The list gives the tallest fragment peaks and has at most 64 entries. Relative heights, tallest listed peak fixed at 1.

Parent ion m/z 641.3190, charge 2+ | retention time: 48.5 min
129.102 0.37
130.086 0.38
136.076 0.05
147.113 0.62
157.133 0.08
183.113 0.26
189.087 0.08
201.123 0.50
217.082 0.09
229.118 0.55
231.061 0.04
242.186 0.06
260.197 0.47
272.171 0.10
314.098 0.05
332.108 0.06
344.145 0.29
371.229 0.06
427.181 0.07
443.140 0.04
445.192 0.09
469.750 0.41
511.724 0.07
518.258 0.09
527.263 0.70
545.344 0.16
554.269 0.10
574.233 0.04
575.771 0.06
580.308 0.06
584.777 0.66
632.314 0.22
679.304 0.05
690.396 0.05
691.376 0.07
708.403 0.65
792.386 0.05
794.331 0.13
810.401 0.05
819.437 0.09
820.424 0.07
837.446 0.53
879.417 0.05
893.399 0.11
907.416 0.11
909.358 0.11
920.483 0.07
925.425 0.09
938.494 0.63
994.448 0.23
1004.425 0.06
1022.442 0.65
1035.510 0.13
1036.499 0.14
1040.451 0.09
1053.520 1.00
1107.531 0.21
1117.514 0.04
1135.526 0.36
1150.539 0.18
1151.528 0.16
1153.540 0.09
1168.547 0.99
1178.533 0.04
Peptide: LDDTEYRELK (almost certain)
Chemical formula: C55H88N14O21
Calculated mass: 1280.6248 Da
Precursor error: -1.1 ppm
Intensity explained: 89%
Backbone bonds with an ion: 9 of 9
Protein: Apolipoprotein A-I (LOC127362115, A0A8P4GDQ8)
Peptide ends: one end was not made by the enzyme
Order taken from the database: none
Ions assigned:
1053.520 y8
1168.547 y9
527.263 y8 2+
584.777 y9 2+
1022.442 b8
708.403 y5
938.494 y7
147.113 y1
229.118 b2
837.446 y6
201.123 a2
260.197 y2
469.750 y7 2+
130.086 y1-NH3
129.102 y1-H2O
1135.526 b9
344.145 b3
994.448 a8
632.314 p-H2O 2+
1107.531 a9
1150.539 y9-H2O
545.344 y4
1151.528 y9-NH3
1036.499 y8-NH3
1035.510 y8-H2O
893.399 b7
217.082 int DT
819.437 y6-H2O
445.192 b4
518.258 y8-H2O 2+
189.087 int DT-CO
427.181 b4-H2O
511.724 b8 2+
920.483 y7-H2O
820.424 y6-NH3
691.376 y5-NH3
1004.425 b8-H2O
575.771 y9-H2O 2+
242.186 y2-H2O
332.108 int DDT
371.229 y3-H2O
136.076 immonium Y
690.396 y5-H2O
314.098 int DDT-H2O
231.061 int DD
1117.514 b9-H2O
574.233 b5

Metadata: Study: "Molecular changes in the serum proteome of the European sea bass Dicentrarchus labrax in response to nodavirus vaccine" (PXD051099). Sample species: Dicentrarchus labrax. Experimental condition: material: blood serum. The enzyme used for digestion was trypsin. Acquisition instrument: Orbitrap Exploris 480.